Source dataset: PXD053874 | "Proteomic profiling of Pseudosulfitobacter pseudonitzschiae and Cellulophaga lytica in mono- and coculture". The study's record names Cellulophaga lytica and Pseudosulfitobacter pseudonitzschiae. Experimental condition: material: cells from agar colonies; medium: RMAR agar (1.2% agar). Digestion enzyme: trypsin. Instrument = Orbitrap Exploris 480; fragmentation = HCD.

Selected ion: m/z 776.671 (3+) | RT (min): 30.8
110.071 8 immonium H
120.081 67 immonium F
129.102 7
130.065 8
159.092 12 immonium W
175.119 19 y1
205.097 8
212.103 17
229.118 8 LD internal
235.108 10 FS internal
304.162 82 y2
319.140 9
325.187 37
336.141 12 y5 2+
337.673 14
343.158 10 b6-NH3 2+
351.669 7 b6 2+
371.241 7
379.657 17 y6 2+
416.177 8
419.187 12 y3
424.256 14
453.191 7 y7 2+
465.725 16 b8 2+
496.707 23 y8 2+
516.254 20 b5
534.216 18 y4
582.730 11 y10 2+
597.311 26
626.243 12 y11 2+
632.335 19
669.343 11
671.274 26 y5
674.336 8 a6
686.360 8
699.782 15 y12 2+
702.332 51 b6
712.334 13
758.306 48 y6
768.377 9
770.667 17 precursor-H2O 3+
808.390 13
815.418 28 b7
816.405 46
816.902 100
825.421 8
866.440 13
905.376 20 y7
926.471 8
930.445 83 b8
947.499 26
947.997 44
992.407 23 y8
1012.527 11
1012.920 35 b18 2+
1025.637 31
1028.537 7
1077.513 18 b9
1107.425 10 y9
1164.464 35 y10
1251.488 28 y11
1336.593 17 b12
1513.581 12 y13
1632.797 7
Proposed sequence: TRGSNWLDFSGDSFSHDDER (prob. 99%)
Modified residues: none | Elemental formula: C98H138N30O37 | Calculated monoisotopic mass: 2326.9839 Da | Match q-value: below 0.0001 | Source protein: RagB/SusD domain-containing protein (Celly_0666, F0RB99) | Location: 465-484